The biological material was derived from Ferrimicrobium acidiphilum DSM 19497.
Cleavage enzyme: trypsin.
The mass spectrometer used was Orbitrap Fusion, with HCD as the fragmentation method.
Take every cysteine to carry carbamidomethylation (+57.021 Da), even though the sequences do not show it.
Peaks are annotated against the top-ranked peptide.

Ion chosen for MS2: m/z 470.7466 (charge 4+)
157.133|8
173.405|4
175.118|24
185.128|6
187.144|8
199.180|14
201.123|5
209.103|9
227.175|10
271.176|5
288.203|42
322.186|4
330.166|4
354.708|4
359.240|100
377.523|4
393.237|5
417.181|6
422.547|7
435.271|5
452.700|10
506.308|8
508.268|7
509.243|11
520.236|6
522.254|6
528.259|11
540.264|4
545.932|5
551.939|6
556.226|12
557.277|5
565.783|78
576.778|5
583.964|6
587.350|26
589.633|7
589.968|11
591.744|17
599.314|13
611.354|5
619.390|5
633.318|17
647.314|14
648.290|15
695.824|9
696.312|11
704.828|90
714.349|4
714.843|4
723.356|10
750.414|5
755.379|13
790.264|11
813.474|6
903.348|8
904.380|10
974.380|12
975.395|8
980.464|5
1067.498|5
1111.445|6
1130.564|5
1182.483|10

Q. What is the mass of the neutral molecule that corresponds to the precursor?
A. That works out to 1878.957 Da: (m/z − 1.00728) × 4.

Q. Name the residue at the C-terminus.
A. R (arginine).

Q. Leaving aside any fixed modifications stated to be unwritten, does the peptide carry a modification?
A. The answer is no.

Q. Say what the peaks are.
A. y1 +R = 175.118 | y2 +L = 288.203 | y3 +A = 359.240 | y5 +DL = 587.350 | y6 +Y = 750.414 | y8 +DD = 980.464 | y9 +S = 1067.498 | y13²⁺ = 723.356 | y14³⁺ +H = 528.259 | y15³⁺ +A = 551.939 | y16³⁺ +L = 589.633 | b2 +IL = 227.175 | b4 +AH = 435.271 | b5 +A = 506.308 | b6 +I = 619.390 | b8 +GH = 813.474 | b10²⁺ +SD = 508.268 | b11 +D = 1130.564 | b11²⁺ = 565.783 | b11³⁺ = 377.523 | b12²⁺ +Y = 647.314 | b13²⁺ +D = 704.828 | y2-NH3 = 271.176 | y13-H2O²⁺ = 714.349 | y13-NH3²⁺ = 714.843 | b13-H2O²⁺ = 695.824 | a2 = 199.180 | internal-LA-CO = 157.133 | internal-LA = 185.128 | internal-AH = 209.103 | internal-LAH = 322.186 | y16³⁺+i = 589.968

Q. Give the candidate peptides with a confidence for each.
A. ILAHAIGHSDDYDLALR
Posterior probability: 0.99

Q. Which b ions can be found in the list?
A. b2, b4, b5, b6, b8, b10, b11, b12 and b13.

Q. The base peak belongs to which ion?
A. Identity of m/z 359.240: y3 - the last 3 residues (ALR), charge 1+.

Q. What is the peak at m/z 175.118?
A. m/z 175.118 is y1: the last residue (R), charge 1+.